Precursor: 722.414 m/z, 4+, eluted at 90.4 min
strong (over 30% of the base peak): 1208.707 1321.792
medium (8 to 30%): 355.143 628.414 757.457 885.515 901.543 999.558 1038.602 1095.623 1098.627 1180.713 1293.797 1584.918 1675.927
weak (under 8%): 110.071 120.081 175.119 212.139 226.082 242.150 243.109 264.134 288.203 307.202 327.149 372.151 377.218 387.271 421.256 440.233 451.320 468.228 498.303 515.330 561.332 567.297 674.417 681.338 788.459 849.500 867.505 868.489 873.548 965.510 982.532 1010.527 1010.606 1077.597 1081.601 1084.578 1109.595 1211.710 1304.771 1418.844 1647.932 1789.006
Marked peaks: 175.119 = y1; 288.203 = y2; 387.271 = y3; 515.330 = y4; 628.414 = y5; 757.457 = y6; 885.515 = y7; 999.558 = y8; 1098.627 = y9; 1211.710 = y10; 561.332 = b2; 674.417 = b3; 788.459 = b4; 901.543 = b5; 1038.602 = b6; 1095.623 = b7; 1208.707 = b8; 1321.792 = b9; 1418.844 = b10; 1675.927 = b12; 1789.006 = b13; 498.303 = y4-NH3; 867.505 = y7-H2O; 868.489 = y7-NH3; 982.532 = y8-NH3; 1081.601 = y9-NH3; 1304.771 = b9-NH3; 873.548 = a5; 1010.606 = a6; 1180.713 = a8; 1293.797 = a9; 1647.932 = a12; 242.150 = QL internal; 243.109 = NQ internal; 355.143 = PPC[+57.0215] internal; 372.151 = NQE internal; 421.256 = IHGL internal; 468.228 = LPPC[+57.0215] internal; 567.297 = PPC[+57.0215]IV internal; 681.338 = PPC[+57.0215]IVN internal; 110.071 = immonium H
Proposed sequence: [+304.2071]-QQLNIHGLLPPC[+57.0215]IVNQEIQVLR (99%)
Calculated monoisotopic mass: 2885.6234 Da
Backbone bonds with an ion: 19 of 21
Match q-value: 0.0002
Protein match: Malic enzyme (Me1, F1LQQ1)
Position in protein: 36-57

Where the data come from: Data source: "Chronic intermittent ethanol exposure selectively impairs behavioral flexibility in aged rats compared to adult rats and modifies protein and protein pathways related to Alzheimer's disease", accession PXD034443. The analysed material came from Rattus norvegicus. Experimental condition: material: hippocampus; time: young adult (8 weeks old at start); tmt mix: ethanol gavage and water gavage rats; fraction: 14. Digestion protease: trypsin. The measurements were made on Q Exactive HF.